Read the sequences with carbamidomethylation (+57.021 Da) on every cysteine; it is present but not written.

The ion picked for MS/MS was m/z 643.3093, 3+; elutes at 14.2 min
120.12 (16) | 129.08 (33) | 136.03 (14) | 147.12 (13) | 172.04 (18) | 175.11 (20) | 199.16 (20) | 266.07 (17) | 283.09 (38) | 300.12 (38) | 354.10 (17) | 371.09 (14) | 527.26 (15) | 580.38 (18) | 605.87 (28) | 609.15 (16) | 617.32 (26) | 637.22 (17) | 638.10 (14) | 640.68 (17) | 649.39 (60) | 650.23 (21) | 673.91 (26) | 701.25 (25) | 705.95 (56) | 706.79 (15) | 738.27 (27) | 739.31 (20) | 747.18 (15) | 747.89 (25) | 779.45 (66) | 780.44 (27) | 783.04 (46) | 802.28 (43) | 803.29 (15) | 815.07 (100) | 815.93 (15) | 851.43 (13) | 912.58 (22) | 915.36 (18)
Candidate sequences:
  NGQAFLSGTHLTGGGAM(ox)HR, 99%
Error: -3.0 ppm; Stretches of unproven order: N1-G2, S7-H10, G13-H18
Peak labels:
m/z 815.07: y16^2
m/z 779.45: y15^2
m/z 649.39: y13^2
m/z 705.95: y14^2
m/z 802.28: y8
m/z 283.09: b3-17
m/z 300.12: b3
m/z 701.25: y7
m/z 175.11: y1
m/z 172.04: b2
m/z 915.36: y9
m/z 354.10: b4-17
m/z 120.12: imm F
m/z 803.29: y8+i
m/z 371.09: b4

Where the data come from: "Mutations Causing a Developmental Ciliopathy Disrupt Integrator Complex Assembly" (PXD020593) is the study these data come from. Species listed for the study: Drosophila melanogaster and Homo sapiens. Recorded for this sample: strain: S2. Peptides were produced with trypsin as the protease. Instrument = Orbitrap Fusion. Fragment masses are of low resolution, good to about 0.5 m/z.